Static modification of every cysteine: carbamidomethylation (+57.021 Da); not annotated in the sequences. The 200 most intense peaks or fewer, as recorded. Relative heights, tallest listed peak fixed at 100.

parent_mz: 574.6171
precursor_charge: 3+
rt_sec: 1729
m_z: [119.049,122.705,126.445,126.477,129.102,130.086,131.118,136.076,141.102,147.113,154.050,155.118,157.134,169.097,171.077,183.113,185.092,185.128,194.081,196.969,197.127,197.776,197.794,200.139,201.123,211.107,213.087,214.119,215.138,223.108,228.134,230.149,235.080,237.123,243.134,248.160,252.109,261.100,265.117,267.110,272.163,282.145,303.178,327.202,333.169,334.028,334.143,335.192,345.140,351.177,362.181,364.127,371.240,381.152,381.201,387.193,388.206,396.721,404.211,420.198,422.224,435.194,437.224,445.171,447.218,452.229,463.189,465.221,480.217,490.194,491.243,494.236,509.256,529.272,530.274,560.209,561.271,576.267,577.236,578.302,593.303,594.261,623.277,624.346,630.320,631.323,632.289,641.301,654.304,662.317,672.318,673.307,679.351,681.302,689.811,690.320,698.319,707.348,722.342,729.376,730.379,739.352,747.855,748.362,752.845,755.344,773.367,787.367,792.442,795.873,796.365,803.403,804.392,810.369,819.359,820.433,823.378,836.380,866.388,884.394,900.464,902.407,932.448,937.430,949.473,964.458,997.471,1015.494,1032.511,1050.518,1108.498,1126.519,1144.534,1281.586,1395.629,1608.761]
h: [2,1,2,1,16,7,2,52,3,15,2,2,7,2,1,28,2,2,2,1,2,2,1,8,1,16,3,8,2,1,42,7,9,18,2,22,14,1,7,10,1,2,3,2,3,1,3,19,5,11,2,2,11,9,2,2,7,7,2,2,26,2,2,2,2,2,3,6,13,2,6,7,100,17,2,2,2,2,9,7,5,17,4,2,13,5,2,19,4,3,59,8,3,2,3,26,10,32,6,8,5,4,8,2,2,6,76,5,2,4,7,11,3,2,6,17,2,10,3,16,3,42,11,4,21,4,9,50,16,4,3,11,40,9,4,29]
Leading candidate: LNVNHELETYSSSTK
Estimated probability: 99%
PTMs: none
Monoisotopic mass: 1720.8268 Da
Precursor error: +1.6 ppm
Explained intensity: 75%
Bond coverage: 14 of 14
Source protein: GH16 domain-containing protein (SMACR_01179, A0A8S8ZQV2)
Location: 55-69
Organism: Sordaria macrospora
Neutral mass: 1720.829 Da
Order not shown by the fragments: none
Annotated peaks: 129.102 y1-H2O | 130.086 y1-NH3 | 136.076 Y immonium | 147.113 y1 | 200.139 a2 | 211.107 b2-NH3 | 214.119 internal NV | 215.138 internal EL-CO | 228.134 b2 | 230.149 y2-H2O | 237.123 internal TY-CO | 243.134 internal EL | 248.160 y2 | 252.109 internal NH | 265.117 internal TY | 267.110 internal HE | 327.202 b3 | 335.192 y3 | 351.177 internal VNH | 381.152 internal NHE | 404.211 y4-H2O | 422.224 y4 | 465.221 internal NVNH | 480.217 internal VNHE | 491.243 y5-H2O | 494.236 internal NHEL | 509.256 y5 | 578.302 b5 | 641.301 y11++ | 654.304 y6-H2O | 672.318 y6 | 679.351 a6 | 689.811 y12-NH3++ | 690.320 b6-NH3 | 698.319 y12++ | 707.348 b6 | 747.855 y13++ | 748.362 y13++ 13C | 773.367 y7 | 795.873 y14-H2O++ | 796.365 y14-NH3++ | 803.403 b7-NH3 | 820.433 b7 | 884.394 y8-H2O | 902.407 y8 | 932.448 b8-NH3 | 949.473 b8 | 1015.494 y9 | 1032.511 b9-H2O | 1050.518 b9 | 1126.519 y10-H2O | 1144.534 y10 | 1281.586 y11 | 1395.629 y12 | 1608.761 y14

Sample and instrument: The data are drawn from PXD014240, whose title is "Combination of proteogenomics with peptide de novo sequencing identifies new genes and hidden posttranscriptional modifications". Organism: Sordaria macrospora. Sample conditions: strain: R19027 (wild type); genotype: wild type; genome: PRJNA391581; material: mycelium; time: 7 days; medium: BMM liquid medium; method: trypsin digestion, pH 8. enzyme=trypsin.